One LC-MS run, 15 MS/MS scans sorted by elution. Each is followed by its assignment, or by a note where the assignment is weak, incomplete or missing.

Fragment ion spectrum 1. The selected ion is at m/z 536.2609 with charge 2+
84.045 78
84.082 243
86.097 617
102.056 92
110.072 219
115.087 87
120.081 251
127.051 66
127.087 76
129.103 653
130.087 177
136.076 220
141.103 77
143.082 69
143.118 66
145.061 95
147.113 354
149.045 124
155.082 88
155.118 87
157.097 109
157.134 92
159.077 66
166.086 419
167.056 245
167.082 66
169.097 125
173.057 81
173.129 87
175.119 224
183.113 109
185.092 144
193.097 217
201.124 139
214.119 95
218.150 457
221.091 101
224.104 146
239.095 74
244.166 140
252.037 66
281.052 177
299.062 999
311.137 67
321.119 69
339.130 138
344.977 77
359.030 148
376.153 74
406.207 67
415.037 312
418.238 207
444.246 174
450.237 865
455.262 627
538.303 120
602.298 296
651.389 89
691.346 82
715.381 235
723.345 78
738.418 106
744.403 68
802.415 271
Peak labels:
y_1	147.113
y_2	244.166
y_5	455.262
y_6	602.298
y_7	715.381
y_8	802.415
y_9(2+)	450.237
b_2	173.057
y_1-18	129.103
y_1-17	130.087
y_6-64	538.303
y_8-64	738.418
y_9-64(2+)	418.238
b_4-18	339.130
a_2	145.061
immonium K-17	84.082
immonium L/I	86.097
Top hit: N[+0.9840]GPSLM[+15.9949]PGGPK
Chance of being right: 98%
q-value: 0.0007 | Source protein: 6-phosphogluconate dehydrogenase, decarboxylating (Esi_0159_0020, D7FLC9) | Protein's organism: Ectocarpus siliculosus

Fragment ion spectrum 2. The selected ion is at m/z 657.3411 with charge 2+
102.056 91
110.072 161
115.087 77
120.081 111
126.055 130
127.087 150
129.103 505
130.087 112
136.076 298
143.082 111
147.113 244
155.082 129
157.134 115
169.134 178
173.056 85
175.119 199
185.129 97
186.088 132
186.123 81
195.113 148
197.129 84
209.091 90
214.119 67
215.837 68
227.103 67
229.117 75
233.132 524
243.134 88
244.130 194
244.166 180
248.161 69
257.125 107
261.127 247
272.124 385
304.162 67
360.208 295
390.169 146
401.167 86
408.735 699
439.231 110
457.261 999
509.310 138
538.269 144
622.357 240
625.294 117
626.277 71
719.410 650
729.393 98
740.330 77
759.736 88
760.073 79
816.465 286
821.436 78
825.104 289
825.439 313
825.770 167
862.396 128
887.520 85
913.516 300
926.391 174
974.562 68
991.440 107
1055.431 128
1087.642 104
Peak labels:
y_1	147.113
y_2	244.166
y_5	509.310
y_6	622.357
y_7	719.410
y_7(2+)	360.208
y_8	816.465
y_8(2+)	408.735
y_9	913.516
y_9(2+)	457.261
b_2	173.056
b_3	272.124
b_4	401.167
y_1-18	129.103
y_1-17	130.087
a_3	244.130
int PP	195.113
int EP-18	209.091
int EP	227.103
int VE	229.117
immonium E	102.056
Top hit: DGVEPPPP[+15.9949]PPAPK
Chance of being right: 70%
Not ruled out: something else (prob. 30%)

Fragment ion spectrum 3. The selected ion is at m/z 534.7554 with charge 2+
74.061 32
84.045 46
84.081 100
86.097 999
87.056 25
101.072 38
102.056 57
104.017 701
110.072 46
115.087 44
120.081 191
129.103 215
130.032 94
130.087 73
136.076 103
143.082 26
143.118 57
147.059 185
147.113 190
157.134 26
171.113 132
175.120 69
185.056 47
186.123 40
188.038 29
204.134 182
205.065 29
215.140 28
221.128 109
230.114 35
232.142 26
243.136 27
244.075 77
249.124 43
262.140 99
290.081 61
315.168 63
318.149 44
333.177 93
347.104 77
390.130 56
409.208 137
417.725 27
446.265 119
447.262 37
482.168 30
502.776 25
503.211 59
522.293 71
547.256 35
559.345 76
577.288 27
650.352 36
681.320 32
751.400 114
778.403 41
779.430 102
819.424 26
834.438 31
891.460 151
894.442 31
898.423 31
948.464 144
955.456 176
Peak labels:
y_1	147.113
y_2	204.134
y_3	333.177
y_4	446.265
y_5	559.345
y_7	779.430
b_2	290.081
b_3	347.104
y_1-18	129.103
y_1-17	130.087
y_2-18	186.123
y_3-18	315.168
a_1	147.059
int GYIL	447.262
immonium E-18	84.045
immonium K-17	84.081
immonium L/I	86.097
immonium E	102.056
immonium Y	136.076
Top hit: C[+71.0371]DGYILEGK
Chance of being right: 75%
Not ruled out: something else (prob. 25%)

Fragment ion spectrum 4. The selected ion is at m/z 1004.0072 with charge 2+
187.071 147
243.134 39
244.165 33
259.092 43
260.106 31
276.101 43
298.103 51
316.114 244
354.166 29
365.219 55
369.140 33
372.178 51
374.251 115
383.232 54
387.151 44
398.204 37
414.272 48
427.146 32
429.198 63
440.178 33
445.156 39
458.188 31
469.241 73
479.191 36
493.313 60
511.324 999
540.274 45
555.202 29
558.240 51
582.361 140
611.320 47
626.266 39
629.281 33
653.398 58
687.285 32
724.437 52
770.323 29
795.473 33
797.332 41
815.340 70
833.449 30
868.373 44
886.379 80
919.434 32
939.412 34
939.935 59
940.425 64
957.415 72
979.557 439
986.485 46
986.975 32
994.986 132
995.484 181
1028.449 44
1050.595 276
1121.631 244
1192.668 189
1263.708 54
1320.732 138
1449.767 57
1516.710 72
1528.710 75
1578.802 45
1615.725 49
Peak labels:
y_4	414.272
y_5	511.324
y_6	582.361
y_7	653.398
y_8	724.437
y_9	795.473
y_11	979.557
y_12	1050.595
y_13	1121.631
y_14	1192.668
y_15	1263.708
y_16	1320.732
y_17	1449.767
y_18	1578.802
b_2	187.071
b_3	316.114
b_4	429.198
b_5	558.240
b_6	687.285
b_8	815.340
b_9	886.379
b_10	957.415
b_11	1028.449
b_3-18	298.103
b_8-18	797.332
b_9-18	868.373
b_10-18	939.412
precursor-17(2+)	995.484
int EI	243.134
int EE	259.092
int EEI-18	354.166
int APPV	365.219
int EEI	372.178
int EEGA	387.151
int P[+15.9949]AAAA	398.204
int P[+15.9949]AAAAA	469.241
Top hit: GEEIEEGAAAAP[+15.9949]AAAAAPPVAK
Chance of being right: 75%
Not ruled out: something else (prob. 25%)

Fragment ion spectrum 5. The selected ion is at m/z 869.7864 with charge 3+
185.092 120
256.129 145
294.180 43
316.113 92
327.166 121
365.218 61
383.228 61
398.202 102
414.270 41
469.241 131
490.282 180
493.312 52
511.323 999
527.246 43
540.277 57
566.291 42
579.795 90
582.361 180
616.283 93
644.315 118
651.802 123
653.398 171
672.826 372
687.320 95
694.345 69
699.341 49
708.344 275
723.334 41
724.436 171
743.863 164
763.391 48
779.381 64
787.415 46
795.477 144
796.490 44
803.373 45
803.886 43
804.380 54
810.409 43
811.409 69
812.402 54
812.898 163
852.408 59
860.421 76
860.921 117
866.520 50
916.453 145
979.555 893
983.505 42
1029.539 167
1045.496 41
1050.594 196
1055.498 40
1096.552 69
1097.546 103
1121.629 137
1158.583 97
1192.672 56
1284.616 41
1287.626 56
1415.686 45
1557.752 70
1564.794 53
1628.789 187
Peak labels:
y_4	414.270
y_5	511.323
y_6	582.361
y_7	653.398
y_8	724.436
y_9	795.477
y_11	979.555
y_11(2+)	490.282
y_12	1050.594
y_13	1121.629
y_14	1192.672
b_7	787.415
b_8	916.453
b_9	1029.539
b_10	1158.583
b_10(2+)	579.795
b_11	1287.626
b_11(2+)	644.315
b_12(2+)	672.826
b_13	1415.686
b_13(2+)	708.344
b_14(2+)	743.863
b_15	1557.752
b_15(2+)	779.381
b_16	1628.789
b_23(2+)	1097.546
b_13-18(2+)	699.341
b_16-64	1564.794
int AP[+15.9949]	185.092
int AAP[+15.9949]	256.129
int PPV	294.180
int GEE	316.113
int AAAP[+15.9949]	327.166
int APPV	365.218
int P[+15.9949]AAAA	398.202
int P[+15.9949]AAAAA	469.241
Top hit: IAIM[+15.9949]RGEEIEEGAAAAP[+15.9949]AAAAAPPVAK
Chance of being right: 75%
Not ruled out: something else (prob. 25%)

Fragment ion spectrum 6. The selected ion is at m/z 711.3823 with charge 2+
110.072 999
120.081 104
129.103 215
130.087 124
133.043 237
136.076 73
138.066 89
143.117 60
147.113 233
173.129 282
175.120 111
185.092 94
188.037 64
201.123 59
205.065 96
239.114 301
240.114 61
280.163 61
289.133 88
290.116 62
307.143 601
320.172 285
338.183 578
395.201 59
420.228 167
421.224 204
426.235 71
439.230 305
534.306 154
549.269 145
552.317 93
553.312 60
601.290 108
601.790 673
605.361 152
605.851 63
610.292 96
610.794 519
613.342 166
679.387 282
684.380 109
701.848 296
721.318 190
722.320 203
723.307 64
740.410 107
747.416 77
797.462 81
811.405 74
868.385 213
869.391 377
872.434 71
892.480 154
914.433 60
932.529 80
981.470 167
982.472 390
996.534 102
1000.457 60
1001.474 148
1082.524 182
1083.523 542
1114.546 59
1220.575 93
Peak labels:
y_1	175.120
y_7	811.405
y_9	996.534
b_2	185.092
b_4	426.235
y_7-64	747.416
y_9-64	932.529
b_3-18	280.163
precursor-64(2+)	679.387
immonium F	120.081
Top hit: PSLQGKLTGM[+15.9949]AFR
Chance of being right: 30%
Not ruled out: something else (prob. 70%)

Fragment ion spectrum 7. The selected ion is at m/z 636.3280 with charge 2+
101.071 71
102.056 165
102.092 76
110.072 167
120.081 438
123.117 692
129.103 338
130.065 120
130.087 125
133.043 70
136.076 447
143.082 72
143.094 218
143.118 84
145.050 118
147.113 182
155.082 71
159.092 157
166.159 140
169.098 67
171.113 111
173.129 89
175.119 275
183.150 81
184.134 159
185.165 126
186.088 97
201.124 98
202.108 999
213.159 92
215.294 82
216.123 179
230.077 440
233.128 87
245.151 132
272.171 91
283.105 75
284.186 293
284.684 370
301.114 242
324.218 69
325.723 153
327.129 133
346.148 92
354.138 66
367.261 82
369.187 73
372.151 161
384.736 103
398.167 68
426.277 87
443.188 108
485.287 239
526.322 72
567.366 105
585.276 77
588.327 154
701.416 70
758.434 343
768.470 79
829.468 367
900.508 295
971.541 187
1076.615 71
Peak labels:
y_1	175.119
y_4	588.327
y_5	701.416
y_6	758.434
y_7	829.468
y_8	900.508
y_9	971.541
b_3	230.077
b_4	301.114
b_5	372.151
b_6	443.188
b_4-18	283.105
b_5-18	354.138
int GGA	186.088
immonium H	110.072
immonium F	120.081
Top hit: DGGAAAAGIFLH[+15.9949]R
Chance of being right: 70%
Not ruled out: something else (prob. 30%)

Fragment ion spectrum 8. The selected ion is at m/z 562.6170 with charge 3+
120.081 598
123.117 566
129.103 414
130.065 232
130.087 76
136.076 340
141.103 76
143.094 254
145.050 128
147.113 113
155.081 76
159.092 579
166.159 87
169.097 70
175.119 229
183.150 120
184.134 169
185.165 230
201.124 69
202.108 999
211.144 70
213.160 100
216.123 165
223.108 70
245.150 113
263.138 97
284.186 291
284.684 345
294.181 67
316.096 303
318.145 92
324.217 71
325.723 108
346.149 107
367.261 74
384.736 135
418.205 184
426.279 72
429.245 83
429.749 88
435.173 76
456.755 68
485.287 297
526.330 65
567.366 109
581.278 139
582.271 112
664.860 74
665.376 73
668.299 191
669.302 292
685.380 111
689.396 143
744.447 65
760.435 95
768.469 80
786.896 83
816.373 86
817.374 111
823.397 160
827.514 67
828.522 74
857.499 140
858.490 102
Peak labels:
y_1	147.113
y_2	294.181
y_7	823.397
b_2	213.160
y_1-18	129.103
y_1-17	130.087
a_2	185.165
immonium F	120.081
immonium Y	136.076
immonium W	159.092
Top hit: VLNSYWVNQDATFK at M+1
Chance of being right: 60%
Not ruled out: something else (prob. 40%)

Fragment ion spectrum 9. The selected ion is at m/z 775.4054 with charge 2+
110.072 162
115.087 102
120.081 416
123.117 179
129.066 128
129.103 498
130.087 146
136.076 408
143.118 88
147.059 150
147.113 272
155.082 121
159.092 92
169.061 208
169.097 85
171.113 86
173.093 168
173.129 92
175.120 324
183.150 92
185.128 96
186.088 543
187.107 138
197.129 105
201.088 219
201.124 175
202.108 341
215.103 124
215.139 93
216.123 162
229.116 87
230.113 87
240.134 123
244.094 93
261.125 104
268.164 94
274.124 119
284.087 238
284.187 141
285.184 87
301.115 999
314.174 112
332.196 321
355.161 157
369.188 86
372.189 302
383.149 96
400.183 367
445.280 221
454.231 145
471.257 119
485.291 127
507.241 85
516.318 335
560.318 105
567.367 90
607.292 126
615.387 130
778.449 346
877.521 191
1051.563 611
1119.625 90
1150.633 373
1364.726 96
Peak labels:
y_1	147.113
y_3	332.196
y_4	445.280
y_5	516.318
y_6	615.387
y_7	778.449
y_8	877.521
y_9	1051.563
y_10	1150.633
y_12	1364.726
b_2	186.088
b_3	301.115
b_4	400.183
y_1-18	129.103
y_1-17	130.087
b_2-17	169.061
b_3-17	284.087
a_4	372.189
int VA-28	143.118
int VA	171.113
int AI	185.128
int DV-28	187.107
int DV	215.103
int QD	244.094
int VC[+71.0371]	274.124
int DVV	314.174
immonium Y	136.076
Top hit: GQDVVC[+71.0371]VYVAIGQK
Chance of being right: 90%
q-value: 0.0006 | Source protein: ATP synthase subunit alpha, chloroplastic (atpA, D1J797) | Protein's organism: Ectocarpus siliculosus

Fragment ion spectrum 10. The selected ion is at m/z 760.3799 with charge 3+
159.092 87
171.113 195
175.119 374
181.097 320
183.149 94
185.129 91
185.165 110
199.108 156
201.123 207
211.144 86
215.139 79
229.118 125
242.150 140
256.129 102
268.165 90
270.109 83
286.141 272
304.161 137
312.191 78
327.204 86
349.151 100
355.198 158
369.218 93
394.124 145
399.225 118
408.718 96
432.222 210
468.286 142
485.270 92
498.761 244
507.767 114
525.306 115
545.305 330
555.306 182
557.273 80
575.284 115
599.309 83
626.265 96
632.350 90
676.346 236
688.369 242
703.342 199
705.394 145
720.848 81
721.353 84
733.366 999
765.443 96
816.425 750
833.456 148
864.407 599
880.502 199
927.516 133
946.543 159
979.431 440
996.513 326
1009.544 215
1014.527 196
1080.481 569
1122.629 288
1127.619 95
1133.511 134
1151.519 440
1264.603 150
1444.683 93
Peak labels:
y_1	175.119
y_2	304.161
y_3	432.222
y_4	545.305
y_5	676.346
y_6	733.366
y_7	864.407
y_8	979.431
y_9	1080.481
y_10	1151.519
y_11	1264.603
b_2	211.144
b_4	369.218
b_5	468.286
b_6	525.306
b_7	688.369
b_8	816.425
b_10	1014.527
b_11	1127.619
y_10-18	1133.511
y_13-18	1444.683
b_10-18	996.513
a_2	183.149
int AV	171.113
int PT-18	181.097
int LA	185.129
int PT	199.108
int TL	215.139
int LQ	242.150
int PSA	256.129
int PTL	312.191
int GYQ	349.151
int PSAV	355.198
int PSAVGY	575.284
Top hit: IPSAVGYQPTLATDMGMLQER at M+1
Chance of being right: 99%
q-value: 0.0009 | Source protein: ATP synthase subunit beta (Esi_0327_0021, D7FXG1) | Protein's organism: Ectocarpus siliculosus

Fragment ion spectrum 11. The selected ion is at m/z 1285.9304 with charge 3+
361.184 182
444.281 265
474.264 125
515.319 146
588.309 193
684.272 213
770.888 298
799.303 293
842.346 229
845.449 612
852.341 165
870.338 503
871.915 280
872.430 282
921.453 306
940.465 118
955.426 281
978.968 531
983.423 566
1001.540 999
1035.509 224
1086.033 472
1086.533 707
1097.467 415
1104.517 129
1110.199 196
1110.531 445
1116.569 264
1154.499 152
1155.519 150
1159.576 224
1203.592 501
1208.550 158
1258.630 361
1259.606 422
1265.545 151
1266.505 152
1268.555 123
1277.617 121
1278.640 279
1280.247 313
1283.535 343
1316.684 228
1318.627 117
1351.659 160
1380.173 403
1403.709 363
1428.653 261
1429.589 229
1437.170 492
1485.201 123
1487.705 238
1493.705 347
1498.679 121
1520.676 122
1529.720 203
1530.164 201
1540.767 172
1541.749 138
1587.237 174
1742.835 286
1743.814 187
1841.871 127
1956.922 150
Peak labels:
y_3	361.184
y_4	474.264
y_5	588.309
y_8	845.449
y_10	1001.540
y_11	1116.569
y_12	1203.592
y_13	1316.684
y_14	1403.709
y_15	1540.767
y_15(2+)	770.888
y_17	1742.835
y_17(2+)	871.915
y_18	1841.871
y_18(2+)	921.453
y_19	1956.922
y_19(2+)	978.968
y_20(2+)	1035.509
y_21(2+)	1086.033
y_22(2+)	1159.576
y_24(2+)	1258.630
y_26(2+)	1351.659
y_27(2+)	1380.173
y_28(2+)	1437.170
y_29(2+)	1493.705
b_6	684.272
b_7	799.303
b_8	870.338
b_9	983.423
b_10	1097.467
b_11	1154.499
b_12	1283.535
y_28-17(2+)	1428.653
y_29-17(2+)	1485.201
b_8-18	852.341
b_12-17	1266.505
a_8	842.346
a_9	955.426
precursor-17(3+)	1280.247
y_21(2+) 13C	1086.533
Top hit: FSAAC[+47.9847]RDALNGEGPTFTIDVSDHSLSDGVGSLNLEGR
Chance of being right: 80%
Not ruled out: something else (prob. 20%)

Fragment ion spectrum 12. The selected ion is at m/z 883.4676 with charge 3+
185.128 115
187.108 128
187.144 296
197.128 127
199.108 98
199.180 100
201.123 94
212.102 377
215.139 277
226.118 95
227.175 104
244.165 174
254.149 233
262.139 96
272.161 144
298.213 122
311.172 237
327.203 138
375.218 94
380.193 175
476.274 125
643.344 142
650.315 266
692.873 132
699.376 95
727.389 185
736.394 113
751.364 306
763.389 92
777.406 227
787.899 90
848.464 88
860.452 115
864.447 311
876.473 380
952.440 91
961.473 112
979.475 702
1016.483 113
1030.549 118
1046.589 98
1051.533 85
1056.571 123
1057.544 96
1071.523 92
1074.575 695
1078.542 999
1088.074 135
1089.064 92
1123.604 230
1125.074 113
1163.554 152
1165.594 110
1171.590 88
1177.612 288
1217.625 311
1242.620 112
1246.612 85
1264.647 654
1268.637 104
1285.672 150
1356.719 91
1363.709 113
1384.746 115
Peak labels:
y_2	262.139
y_4	476.274
y_5	650.315
y_6	751.364
y_7	864.447
y_8	979.475
y_9	1078.542
y_10	1177.612
y_11	1264.647
y_12	1363.709
y_14(2+)	787.899
y_19(2+)	1088.074
y_20(2+)	1123.604
y_22(2+)	1217.625
b_2	215.139
b_3	272.161
b_7	777.406
b_8	876.473
b_10	1074.575
b_12	1285.672
b_12(2+)	643.344
b_13	1384.746
b_13(2+)	692.873
b_14(2+)	736.394
y_8-18	961.473
b_2-18	197.128
b_3-18	254.149
b_10-18	1056.571
b_10-17	1057.544
b_12-17	1268.637
b_14-18(2+)	727.389
b_23-18(2+)	1242.620
a_2	187.144
a_3	244.165
int VS	187.108
int PT	199.108
int PN	212.102
int PNV	311.172
Top hit: LTGMAFRVPTPNVSVVDLTC[+71.0371]TLDK
Chance of being right: 75%
Not ruled out: something else (prob. 25%)

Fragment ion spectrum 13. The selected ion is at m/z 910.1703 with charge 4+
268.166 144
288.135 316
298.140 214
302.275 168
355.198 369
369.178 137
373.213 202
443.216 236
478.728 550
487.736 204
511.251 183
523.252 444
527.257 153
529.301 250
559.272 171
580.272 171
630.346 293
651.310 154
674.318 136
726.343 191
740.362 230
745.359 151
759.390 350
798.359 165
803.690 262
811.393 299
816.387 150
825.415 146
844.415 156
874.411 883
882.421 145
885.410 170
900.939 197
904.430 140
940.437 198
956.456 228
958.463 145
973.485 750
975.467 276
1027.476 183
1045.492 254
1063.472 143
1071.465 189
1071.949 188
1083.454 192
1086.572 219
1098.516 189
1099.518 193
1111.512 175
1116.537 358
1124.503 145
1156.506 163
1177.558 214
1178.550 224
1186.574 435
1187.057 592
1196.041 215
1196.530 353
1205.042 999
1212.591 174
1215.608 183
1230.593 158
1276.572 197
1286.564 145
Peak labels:
y_3	373.213
y_5	529.301
y_6	630.346
y_7	759.390
y_8	874.411
y_9	973.485
y_10	1086.572
y_11	1215.608
y_20(2+)	1071.465
y_22(2+)	1156.506
y_23(2+)	1205.042
b_7	674.318
b_8	745.359
b_9	816.387
b_12	1045.492
b_13	1116.537
y_3-18	355.198
y_9-17(2+)	478.728
y_23-18(2+)	1196.041
y_23-17(2+)	1196.530
b_3-18	288.135
b_10-18	885.410
b_11-18	956.456
b_12-18	1027.476
b_13-18	1098.516
int PAV	268.166
int APE	298.140
int APEA	369.178
int PEAAAA	511.251
b_13-18 13C	1099.518
Top hit: FSAPEAAAASAAAIPAVNTGADVDTDELVDETGVEPK with a calcium ion in place of two protons (+37.947 Da); the site is not settled
Chance of being right: 40%
Not ruled out: something else (prob. 60%)

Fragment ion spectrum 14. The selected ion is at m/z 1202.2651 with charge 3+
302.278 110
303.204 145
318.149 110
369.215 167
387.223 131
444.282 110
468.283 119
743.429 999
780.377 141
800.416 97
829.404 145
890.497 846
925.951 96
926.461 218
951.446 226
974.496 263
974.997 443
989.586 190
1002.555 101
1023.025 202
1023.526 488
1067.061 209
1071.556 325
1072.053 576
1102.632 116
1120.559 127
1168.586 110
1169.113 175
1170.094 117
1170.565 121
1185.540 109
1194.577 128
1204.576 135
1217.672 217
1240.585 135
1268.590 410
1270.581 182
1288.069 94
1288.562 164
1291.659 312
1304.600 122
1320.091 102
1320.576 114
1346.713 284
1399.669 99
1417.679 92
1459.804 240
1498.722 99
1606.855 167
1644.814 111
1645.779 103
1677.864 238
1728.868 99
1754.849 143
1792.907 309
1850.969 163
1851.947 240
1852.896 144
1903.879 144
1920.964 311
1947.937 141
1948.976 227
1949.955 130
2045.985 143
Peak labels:
y_11	1194.577
y_12	1291.659
y_17	1850.969
y_19(2+)	1023.025
y_20(2+)	1071.556
y_22(2+)	1168.586
y_33(2+)	1728.868
b_3	318.149
b_12	1268.590
b_15(2+)	780.377
b_18(2+)	925.951
b_19	1947.937
b_19(2+)	974.496
y_10-17	1120.559
b_18(2+) 13C	926.461
b_19(2+) 13C	974.997
y_19(2+) 13C	1023.526
y_20(2+) 13C	1072.053
Top hit: M[+15.9949]GLPGMGFQHPVPPPPPPPAFFPGSASLFEQLDK at M+1
Chance of being right: 40%
Not ruled out: M[+15.9949]GLPGMGFQHPVPPPPPPPAFFPGSASLFEQ[+0.9840]LDK (prob. 15%); MGLPGM[+15.9949]GFQHPVPPPPPPPAFFPGSASLFEQLDK at M+1 (prob. 5%); MGLP[+15.9949]GMGFQHPVPPPPPPPAFFPGSASLFEQLDK at M+1 (prob. 5%); something else (prob. 35%)

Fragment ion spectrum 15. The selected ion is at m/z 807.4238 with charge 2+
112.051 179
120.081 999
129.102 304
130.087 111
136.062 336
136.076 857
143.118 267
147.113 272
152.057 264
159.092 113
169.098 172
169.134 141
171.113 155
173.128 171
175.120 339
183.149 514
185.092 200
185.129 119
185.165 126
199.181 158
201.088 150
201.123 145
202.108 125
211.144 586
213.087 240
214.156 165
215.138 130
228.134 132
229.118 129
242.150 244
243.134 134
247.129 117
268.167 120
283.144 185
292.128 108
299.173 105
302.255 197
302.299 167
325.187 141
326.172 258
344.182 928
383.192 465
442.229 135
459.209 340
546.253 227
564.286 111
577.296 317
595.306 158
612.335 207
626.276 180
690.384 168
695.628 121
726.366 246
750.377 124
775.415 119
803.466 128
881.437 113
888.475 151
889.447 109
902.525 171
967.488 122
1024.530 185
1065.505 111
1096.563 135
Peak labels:
y_2	247.129
y_3	344.182
y_4	459.209
y_7	726.366
b_2	242.150
b_4	442.229
b_6	612.335
b_8	888.475
y_2-18	229.118
y_3-18	326.172
b_6-17	595.306
a_2	214.156
int PAV	268.167
int PAVD	383.192
immonium Y	136.076
Top hit: QIAELGIYPAVDPLD
Chance of being right: 85%
Not ruled out: IQAELGIYPAVDPLD (prob. 10%)
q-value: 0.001 | Source protein: ATP synthase subunit beta (Esi_0327_0021, D7FXG1) | Protein's organism: Ectocarpus siliculosus | Cleavage: one end was not made by the enzyme

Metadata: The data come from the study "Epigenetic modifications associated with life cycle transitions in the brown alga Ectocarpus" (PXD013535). The sample comes from Ectocarpus siliculosus. Sample conditions: strain: Ec32; material: histones from isolated nuclei; extract: acid-extracted histones, SDS-PAGE gel band, protease digest. The digest was prepared with trypsin. Tandem mass spectra were obtained on Q Exactive HF-X by means of HCD fragmentation.